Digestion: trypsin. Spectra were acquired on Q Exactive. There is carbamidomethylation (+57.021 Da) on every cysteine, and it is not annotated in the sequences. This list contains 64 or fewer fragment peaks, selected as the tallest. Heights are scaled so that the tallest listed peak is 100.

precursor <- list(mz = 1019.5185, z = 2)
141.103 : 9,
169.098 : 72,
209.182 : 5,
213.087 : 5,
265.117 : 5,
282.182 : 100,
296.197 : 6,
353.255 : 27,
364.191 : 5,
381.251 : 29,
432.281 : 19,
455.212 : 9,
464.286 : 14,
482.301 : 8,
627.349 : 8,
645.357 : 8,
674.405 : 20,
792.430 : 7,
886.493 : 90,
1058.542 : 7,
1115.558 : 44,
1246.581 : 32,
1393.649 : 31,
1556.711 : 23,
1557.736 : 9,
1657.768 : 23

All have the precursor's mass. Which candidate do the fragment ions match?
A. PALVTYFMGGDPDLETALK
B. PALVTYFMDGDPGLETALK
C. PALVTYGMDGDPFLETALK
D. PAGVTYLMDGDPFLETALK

(A)

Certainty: 99%
Peak labels: [(432.281, "y4"), (674.405, "y6"), (886.493, "y8"), (1058.542, "y10"), (1115.558, "y11"), (1246.581, "y12"), (1393.649, "y13"), (1556.711, "y14"), (1657.768, "y15"), (169.098, "b2"), (282.182, "b3"), (381.251, "b4"), (482.301, "b5"), (645.357, "b6"), (792.430, "b7"), (464.286, "b5-H2O"), (627.349, "b6-H2O"), (141.103, "a2"), (353.255, "a4"), (213.087, "int. DP"), (265.117, "int. TY"), (455.212, "int. PDLE")]